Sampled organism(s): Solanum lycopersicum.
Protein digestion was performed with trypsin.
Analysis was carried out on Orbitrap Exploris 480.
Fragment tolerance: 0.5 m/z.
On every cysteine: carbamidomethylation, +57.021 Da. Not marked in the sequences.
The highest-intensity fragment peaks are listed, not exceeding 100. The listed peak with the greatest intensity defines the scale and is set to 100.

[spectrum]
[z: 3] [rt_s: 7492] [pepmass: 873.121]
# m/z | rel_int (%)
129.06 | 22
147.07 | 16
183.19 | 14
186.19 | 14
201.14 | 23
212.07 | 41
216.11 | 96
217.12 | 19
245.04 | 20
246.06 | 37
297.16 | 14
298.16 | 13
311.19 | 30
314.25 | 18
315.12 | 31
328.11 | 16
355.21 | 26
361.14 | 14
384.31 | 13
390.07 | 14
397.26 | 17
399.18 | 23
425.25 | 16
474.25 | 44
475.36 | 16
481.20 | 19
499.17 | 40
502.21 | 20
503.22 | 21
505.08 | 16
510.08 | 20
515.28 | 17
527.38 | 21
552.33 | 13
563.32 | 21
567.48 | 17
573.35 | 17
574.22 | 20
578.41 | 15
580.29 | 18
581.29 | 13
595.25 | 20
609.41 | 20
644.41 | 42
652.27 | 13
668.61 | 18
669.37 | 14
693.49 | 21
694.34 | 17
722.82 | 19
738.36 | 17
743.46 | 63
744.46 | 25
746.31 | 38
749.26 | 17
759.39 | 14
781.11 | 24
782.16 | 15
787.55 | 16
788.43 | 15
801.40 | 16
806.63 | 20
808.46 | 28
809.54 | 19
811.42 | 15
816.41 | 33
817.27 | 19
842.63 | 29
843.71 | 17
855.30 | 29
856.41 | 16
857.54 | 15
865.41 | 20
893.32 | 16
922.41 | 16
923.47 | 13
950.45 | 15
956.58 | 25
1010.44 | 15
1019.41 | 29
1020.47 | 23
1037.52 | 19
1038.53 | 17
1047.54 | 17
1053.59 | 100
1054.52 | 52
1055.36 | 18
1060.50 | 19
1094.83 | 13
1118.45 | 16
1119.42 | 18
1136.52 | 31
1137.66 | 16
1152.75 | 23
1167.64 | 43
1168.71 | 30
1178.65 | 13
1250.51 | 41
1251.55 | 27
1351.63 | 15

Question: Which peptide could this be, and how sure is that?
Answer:
#1 TNVPPCFPFFGSVNPNVVAVLDVK (0.99)

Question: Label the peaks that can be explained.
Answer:
| m/z | ion |
|---|---|
| 147.07 | y1+ |
| 246.06 | y2+ |
| 361.14 | y3+ |
| 474.25 | y4+ |
| 573.35 | y5+ |
| 644.41 | y6+ |
| 743.46 | y7+ |
| 842.63 | y8+ |
| 956.58 | y9+ |
| 1053.59 | y10+ |
| 527.38 | y10++ |
| 1167.64 | y11+ |
| 216.11 | b2+ |
| 315.12 | b3+ |
| 816.41 | b7+ |
| 1060.50 | b9+ |
| 1351.63 | b12+ |
| 129.06 | y1-H2O+ |
| 297.16 | b3-H2O+ |
| 652.27 | b6-NH3+ |
| 475.36 | y4+ M+1 |
| 744.46 | y7+ M+1 |
| 817.27 | b7+ M+1 |
| 843.71 | y8+ M+1 |
| 1054.52 | y10+ M+1 |
| 1168.71 | y11+ M+1 |

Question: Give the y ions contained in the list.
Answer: y1, y2, y3, y4, y5, y6, y7, y8, y9, y10 and y11.